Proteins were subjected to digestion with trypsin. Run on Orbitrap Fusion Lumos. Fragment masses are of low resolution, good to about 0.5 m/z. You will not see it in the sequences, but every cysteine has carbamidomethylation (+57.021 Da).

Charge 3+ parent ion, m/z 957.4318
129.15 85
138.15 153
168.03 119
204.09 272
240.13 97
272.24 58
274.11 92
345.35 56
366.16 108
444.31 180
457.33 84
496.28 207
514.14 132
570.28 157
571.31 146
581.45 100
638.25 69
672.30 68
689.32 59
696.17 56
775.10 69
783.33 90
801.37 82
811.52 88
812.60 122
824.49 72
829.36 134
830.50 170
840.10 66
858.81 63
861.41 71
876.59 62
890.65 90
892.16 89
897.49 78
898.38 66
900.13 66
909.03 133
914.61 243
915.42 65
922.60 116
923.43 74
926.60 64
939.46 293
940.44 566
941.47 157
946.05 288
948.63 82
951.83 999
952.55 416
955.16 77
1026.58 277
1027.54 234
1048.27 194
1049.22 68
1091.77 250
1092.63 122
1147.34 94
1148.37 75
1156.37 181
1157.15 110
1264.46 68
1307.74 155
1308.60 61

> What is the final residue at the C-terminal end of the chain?
Arginine (R)

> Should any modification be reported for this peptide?
Negative.

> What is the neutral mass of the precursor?
Evaluating 3 × (m/z − 1.00728) gives 2869.274 Da.

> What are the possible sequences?
1. EKSSQESGEETGSQENHPQESKGQPR (prob. 99%)

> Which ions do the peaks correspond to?
m/z 240.13: b2-H2O
m/z 272.24: y2
m/z 457.33: y4
m/z 689.32: b6
m/z 783.33: y7-H2O
m/z 801.37: y7
m/z 811.52: y14^2
m/z 824.49: b23^3
m/z 840.10: y15^2
m/z 890.65: y16^2
m/z 946.05: y17-H2O^2
m/z 951.83: precursor-H2O^3
m/z 955.16: y17^2
m/z 1026.58: y9
m/z 1048.27: y19^2
m/z 1091.77: y20^2
m/z 1156.37: y21^2

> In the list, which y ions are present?
y2, y4, y7, y9, y14, y15, y16, y17, y19, y20 and y21.

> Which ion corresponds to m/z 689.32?
Ion: b6. m/z: 689.32. Corresponds to the first 6 residues (EKSSQE), charge 1+.

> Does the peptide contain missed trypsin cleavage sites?
Cleavage did not occur after K2 and K22; the total is 2.